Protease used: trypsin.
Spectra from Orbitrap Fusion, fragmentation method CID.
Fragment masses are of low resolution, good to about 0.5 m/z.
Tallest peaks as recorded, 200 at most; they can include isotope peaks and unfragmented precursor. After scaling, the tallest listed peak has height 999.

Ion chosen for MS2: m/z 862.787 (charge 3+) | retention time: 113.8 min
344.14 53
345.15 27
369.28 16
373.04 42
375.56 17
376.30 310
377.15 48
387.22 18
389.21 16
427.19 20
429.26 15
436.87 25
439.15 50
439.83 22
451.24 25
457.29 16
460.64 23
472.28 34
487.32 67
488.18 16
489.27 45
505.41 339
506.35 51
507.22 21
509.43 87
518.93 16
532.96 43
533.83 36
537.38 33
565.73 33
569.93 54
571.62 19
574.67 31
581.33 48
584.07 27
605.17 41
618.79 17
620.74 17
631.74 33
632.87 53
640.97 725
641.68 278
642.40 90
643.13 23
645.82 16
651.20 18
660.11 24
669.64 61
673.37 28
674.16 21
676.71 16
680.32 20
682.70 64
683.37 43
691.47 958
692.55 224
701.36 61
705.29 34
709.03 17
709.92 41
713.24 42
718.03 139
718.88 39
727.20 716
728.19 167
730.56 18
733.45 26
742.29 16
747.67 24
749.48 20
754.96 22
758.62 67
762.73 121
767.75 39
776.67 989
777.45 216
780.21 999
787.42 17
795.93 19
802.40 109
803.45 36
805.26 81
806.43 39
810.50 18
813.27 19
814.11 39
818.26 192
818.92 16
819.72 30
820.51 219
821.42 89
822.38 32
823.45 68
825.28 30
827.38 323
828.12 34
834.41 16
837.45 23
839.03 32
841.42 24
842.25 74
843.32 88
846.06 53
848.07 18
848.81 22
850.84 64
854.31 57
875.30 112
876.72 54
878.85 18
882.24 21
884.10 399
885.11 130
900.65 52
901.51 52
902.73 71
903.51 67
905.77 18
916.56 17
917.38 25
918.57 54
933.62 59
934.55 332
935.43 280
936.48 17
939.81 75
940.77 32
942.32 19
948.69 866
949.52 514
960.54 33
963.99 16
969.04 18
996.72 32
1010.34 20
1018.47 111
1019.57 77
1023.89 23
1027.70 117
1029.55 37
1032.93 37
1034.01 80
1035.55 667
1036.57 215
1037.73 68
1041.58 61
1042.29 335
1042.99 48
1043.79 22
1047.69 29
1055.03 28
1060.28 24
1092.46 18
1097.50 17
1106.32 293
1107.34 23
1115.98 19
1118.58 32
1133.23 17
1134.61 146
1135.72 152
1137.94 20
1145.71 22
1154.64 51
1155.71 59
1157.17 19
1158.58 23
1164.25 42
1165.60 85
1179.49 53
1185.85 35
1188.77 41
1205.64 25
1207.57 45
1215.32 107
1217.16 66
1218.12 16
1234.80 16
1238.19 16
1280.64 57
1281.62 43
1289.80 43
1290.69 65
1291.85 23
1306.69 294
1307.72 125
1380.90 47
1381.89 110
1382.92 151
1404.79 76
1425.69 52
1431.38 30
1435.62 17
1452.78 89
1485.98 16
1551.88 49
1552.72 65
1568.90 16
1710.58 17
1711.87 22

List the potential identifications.
[TMT6plex]-RTFLETSTDTAVTNEWEK[TMT6plex] 99%

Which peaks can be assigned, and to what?
376.30 -> y1 +K[TMT6plex]; 505.41 -> y2 +E; 691.47 -> y3 +W; 820.51 -> y4 +E; 934.55 -> y5 +N; 1035.55 -> y6 +T; 1134.61 -> y7 +V; 1205.64 -> y8 +A; 1306.69 -> y9 +T; 805.26 -> y12^2 +STD; 1165.60 -> b8; 1280.64 -> b9 +D; 640.97 -> b9^2; 1381.89 -> b10 +T; 1452.78 -> b11 +A; 727.20 -> b11^2; 1551.88 -> b12 +V; 776.67 -> b12^2; 827.38 -> b13^2 +T; 884.10 -> b14^2 +N; 948.69 -> b15^2 +E; 1106.32 -> b17^2 +WE; 802.40 -> y4-H2O; 1018.47 -> y6-NH3; 718.03 -> b11-H2O^2; 818.26 -> b13-H2O^2; 875.30 -> b14-H2O^2; 377.15 -> y1 iso1; 506.35 -> y2 iso1; 692.55 -> y3 iso1; 821.42 -> y4 iso1; 1019.57 -> y6-NH3 iso1; 1036.57 -> y6 iso1; 1281.62 -> b9 iso1; 1307.72 -> y9 iso1

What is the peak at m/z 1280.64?
m/z 1280.64: b9, the first 9 residues (RTFLETSTD), charge 1+.

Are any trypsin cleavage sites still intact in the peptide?
The chain stayed uncut after R1, which makes 1.

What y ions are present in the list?
y1, y2, y3, y4, y5, y6, y7, y8, y9 and y12.

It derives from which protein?
Band 4.1-like protein 3 (EPB41L3, Q9Y2J2), residues 740 to 757.